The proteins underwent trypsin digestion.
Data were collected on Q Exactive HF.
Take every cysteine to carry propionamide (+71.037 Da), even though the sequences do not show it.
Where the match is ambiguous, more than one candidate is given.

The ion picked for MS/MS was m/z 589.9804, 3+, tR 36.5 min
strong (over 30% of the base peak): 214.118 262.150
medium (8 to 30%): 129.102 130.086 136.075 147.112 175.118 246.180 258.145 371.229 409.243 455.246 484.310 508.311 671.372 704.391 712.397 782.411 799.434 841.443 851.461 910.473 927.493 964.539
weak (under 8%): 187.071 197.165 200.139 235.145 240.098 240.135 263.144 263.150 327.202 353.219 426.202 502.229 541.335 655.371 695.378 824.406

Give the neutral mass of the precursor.
1766.919 Da; that is (m/z − 1.00728) times 3.

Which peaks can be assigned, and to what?
147.11 is y1+ | 246.18 is y2+ | 409.24 is y3+ | 508.31 is y4+ | 671.37 is y5+ | 799.43 is y6+ | 927.49 is y7+ | 258.15 is b2+ | 371.23 is b3+ | 484.31 is b4+ | 541.34 is b5+ | 655.37 is b6+ | 712.40 is b7+ | 841.44 is b8+ | 129.10 is y1-H2O+ | 130.09 is y1-NH3+ | 782.41 is y6-NH3+ | 910.47 is y7-NH3+ | 240.14 is b2-H2O+ | 353.22 is b3-H2O+ | 695.38 is b7-NH3+ | 824.41 is b8-NH3+ | 187.07 is int. GE | 426.20 is int. YVY | 136.08 is immonium Y

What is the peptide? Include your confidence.
KEIIGNGEQQYVYVK
Estimated probability: 0.99